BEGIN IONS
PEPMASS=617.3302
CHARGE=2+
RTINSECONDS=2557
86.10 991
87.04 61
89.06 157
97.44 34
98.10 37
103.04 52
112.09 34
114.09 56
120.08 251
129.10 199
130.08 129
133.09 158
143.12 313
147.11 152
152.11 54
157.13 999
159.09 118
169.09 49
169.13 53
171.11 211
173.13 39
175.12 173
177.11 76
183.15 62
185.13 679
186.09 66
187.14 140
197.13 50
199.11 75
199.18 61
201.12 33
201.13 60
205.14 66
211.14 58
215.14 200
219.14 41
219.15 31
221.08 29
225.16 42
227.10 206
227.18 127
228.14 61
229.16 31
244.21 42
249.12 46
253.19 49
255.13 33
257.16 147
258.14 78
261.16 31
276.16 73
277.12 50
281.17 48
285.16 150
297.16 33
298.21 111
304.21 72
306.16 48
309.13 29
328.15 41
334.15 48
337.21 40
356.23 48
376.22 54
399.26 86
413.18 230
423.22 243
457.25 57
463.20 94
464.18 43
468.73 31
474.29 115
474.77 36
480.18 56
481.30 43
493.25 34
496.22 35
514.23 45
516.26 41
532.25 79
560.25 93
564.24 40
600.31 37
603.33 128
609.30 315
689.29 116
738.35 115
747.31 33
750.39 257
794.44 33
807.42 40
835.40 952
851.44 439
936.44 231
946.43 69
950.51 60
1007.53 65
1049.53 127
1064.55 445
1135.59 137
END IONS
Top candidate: ALLTPEWFEK [0.99]
Calculated mass: 1232.6441 Da
Precursor mass error: +1.4 ppm
Bond coverage: 8 of 9
Protein match: Large ribosomal subunit protein uL15/eL18 domain-containing protein (LOC112277190, A0A2K1IE14)
Position in protein: 227-236
Observed mass: 1232.646 Da
Order not fixed by the main ion series: A1-L2
Matched peaks: 147.11: y(1) +K, 276.16: y(2) +E, 423.22: y(3) +F, 609.30: y(4) +W, 738.35: y(5) +E, 835.40: y(6) +P, 936.44: y(7) +T, 468.73: y(7)^2, 1049.53: y(8) +L, 185.13: b(2) +AL, 298.21: b(3) +L, 399.26: b(4) +T, 129.10: y(1)-H2O, 258.14: y(2)-H2O, 516.26: y(8)-H2O^2, 157.13: a(2), 171.11: internal TP-CO, 187.14: internal LT-CO, 197.13: internal LT-H2O, 199.11: internal TP, 215.14: internal LT, 227.10: internal PE, 249.12: internal FE-CO, 277.12: internal FE, 306.16: internal WF-CO, 328.15: internal TPE, 334.15: internal WF, 413.18: internal PEW, 463.20: internal EWF, 514.23: internal TPEW, 560.25: internal PEWF, 689.29: internal PEWFE, 86.10: imm L/I, 120.08: imm F, 159.09: imm W

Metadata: The study examines the role of acylamino acid-releasing enzymes (AARE), proteases acting on oxidized proteins, in plant ageing in the moss Physcomitrella and in Arabidopsis. Proteomics here covers immunoprecipitations of Citrine-tagged PpAARE isoforms from Physcomitrella protonema to identify the tagged protein and its interaction partners, including other AARE isoforms. Digestion enzyme: trypsin. Instrument | Q Exactive.